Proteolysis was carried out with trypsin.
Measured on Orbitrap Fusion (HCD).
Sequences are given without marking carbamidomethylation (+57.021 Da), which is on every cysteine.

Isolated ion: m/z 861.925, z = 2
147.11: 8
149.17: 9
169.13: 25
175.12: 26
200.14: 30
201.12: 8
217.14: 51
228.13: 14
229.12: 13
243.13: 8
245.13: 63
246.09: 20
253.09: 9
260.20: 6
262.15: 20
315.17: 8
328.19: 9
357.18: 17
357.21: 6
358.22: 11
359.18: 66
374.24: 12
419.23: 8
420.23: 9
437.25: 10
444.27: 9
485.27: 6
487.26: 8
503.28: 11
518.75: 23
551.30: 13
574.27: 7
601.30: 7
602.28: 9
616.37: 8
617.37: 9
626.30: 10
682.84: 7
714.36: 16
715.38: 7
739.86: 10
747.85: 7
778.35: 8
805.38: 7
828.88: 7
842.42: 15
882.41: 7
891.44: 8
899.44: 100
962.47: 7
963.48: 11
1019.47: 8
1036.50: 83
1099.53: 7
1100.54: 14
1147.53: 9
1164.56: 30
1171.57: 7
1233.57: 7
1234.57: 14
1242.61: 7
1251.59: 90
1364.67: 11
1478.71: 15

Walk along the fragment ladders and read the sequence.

A neutral mass of 1721.835 Da follows from the precursor at m/z 861.925 with charge 2+.

y fragments, read from the C-terminus, starting with one water and one proton (19.018):
y1 175.12: +156.10 = R
y3 437.25: +262.13 = a gap that fits V + Y (order open)
y4 551.30: +114.05 = N
y5 714.36: +163.06 = Y
y6 842.42: +128.06 = Q
y7 899.44: +57.02 = G
y8 1036.50: +137.06 = H
y9 1164.56: +128.06 = Q
y10 1251.59: +87.03 = S
y11 1364.67: +113.08 = L/I
y12 1478.71: +114.04 = N
Subtracting the last y ion from MH+: 244.13 = a gap that fits F + P, or L/I + M (order open)

b-ion series, N-terminus onward, starting at 1.007 (a proton):
b2 245.13: +244.12 = a gap that fits F + P, or L/I + M (order open)
b3 359.18: +114.05 = N

So far the sequence reads {244.12}NLSQHGQYN{262.13}R, with masses in place of the unread parts. I and L are not distinguished.

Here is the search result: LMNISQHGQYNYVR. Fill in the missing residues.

Gap 244.12 -> LM (244.125)
Gap 262.13 -> YV (262.132)
The peptide's calculated mass is 1721.831 Da.

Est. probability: 99%
Assigned peaks: 175.12 [y1] | 437.25 [y3] | 551.30 [y4] | 714.36 [y5] | 842.42 [y6] | 899.44 [y7] | 1036.50 [y8] | 518.75 [y8^2+] | 1164.56 [y9] | 1251.59 [y10] | 626.30 [y10^2+] | 1364.67 [y11] | 682.84 [y11^2+] | 1478.71 [y12] | 739.86 [y12^2+] | 805.38 [y13^2+] | 245.13 [b2] | 359.18 [b3] | 420.23 [y3-NH3] | 882.41 [y7-NH3] | 1019.47 [y8-NH3] | 1147.53 [y9-NH3] | 574.27 [y9-NH3^2+] | 1233.57 [y10-H2O] | 1234.57 [y10-NH3] | 217.14 [a2] | 200.14 [int NI-CO] | 201.12 [int IS] | 228.13 [int NI] | 246.09 [int MN] | 315.17 [int NIS]